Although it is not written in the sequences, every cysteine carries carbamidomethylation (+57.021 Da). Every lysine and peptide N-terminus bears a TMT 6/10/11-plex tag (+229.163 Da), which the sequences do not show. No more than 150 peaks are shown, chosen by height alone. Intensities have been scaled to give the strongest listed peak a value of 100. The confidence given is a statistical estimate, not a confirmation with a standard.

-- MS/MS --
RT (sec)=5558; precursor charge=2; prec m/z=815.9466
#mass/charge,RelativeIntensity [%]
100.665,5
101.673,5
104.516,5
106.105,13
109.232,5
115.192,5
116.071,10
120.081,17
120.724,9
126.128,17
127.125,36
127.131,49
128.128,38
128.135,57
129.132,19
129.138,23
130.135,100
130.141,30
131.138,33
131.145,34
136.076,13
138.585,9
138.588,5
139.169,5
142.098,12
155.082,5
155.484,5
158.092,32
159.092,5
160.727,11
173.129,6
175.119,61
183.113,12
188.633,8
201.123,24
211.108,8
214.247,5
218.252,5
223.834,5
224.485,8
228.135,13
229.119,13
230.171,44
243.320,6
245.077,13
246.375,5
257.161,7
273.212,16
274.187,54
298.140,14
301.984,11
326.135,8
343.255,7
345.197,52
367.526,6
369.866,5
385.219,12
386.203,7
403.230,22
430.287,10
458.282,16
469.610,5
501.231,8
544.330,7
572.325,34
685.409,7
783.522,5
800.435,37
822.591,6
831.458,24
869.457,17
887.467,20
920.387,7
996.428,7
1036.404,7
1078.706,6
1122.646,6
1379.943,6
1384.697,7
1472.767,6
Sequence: NLDLDSIIDEVR - very high
Formula: C67[13C]4H120N17[15N]O25
Calculated mass: 1629.8777 Da
Precursor error: +0.6 ppm
Precursor neutral mass: 1629.879 Da
Peak labels:
ion	m/z
y1	175.12
y2	274.19
y3	403.23
y7	831.46
b3	572.33
b4	685.41
b5	800.44
b6	887.47
y1-17	158.09
y2-17	257.16
y3-18	385.22
y3-17	386.20
y4-17	501.23
b6-18	869.46
a3	544.33
cleaved tag	230.17
reporter	126.13
reporter	127.13
reporter	127.13
reporter	128.13
reporter	128.14
reporter	129.13
reporter	129.14
reporter	130.14
reporter	130.14
reporter	131.14
reporter	131.15

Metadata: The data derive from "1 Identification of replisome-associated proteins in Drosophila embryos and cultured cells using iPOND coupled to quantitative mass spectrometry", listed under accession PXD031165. Origin (species): Drosophila melanogaster. The sample: material: whole embryos; time: 3-5 h after egg laying (post-MZT); extract: iPOND streptavidin pull-down of EdU-labelled nascent chromatin; multiplexed conditions: EdU pulse and thymidine chase replicates. Protein digestion was performed with trypsin. Fragmentation was carried out by HCD.